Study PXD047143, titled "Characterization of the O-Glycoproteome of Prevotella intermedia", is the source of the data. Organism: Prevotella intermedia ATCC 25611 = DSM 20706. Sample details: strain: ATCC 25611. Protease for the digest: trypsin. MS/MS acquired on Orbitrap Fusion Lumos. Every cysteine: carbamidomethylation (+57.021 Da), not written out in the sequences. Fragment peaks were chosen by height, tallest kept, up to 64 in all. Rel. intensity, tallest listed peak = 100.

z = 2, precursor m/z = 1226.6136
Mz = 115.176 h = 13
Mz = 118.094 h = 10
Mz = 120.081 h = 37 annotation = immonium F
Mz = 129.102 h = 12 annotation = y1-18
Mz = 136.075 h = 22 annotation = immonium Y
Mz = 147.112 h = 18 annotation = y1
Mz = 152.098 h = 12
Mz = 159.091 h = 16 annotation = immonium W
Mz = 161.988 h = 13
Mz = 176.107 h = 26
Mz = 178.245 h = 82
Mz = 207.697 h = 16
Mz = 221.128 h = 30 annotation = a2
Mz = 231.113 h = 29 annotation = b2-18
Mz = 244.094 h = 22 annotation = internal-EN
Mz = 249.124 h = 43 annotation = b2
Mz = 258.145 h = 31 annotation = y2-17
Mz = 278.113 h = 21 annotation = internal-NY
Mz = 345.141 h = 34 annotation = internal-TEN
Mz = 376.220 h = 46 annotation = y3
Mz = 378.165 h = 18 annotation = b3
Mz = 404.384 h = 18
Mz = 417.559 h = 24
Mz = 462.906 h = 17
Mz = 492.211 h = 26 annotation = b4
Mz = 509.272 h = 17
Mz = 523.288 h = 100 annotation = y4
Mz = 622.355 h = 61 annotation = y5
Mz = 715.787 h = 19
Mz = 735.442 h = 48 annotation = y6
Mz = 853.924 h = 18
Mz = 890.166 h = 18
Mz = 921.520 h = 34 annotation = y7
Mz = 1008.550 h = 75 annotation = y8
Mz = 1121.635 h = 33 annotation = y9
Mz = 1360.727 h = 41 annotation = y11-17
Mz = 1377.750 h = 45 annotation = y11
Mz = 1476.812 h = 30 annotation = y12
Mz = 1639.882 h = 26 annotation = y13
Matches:
1. FTENYSAYVQQLSWLVFTQK (0.99)
Mods: none | Formula: C116H166N26O33 | Error: +0.6 ppm | Intensity explained: 75% | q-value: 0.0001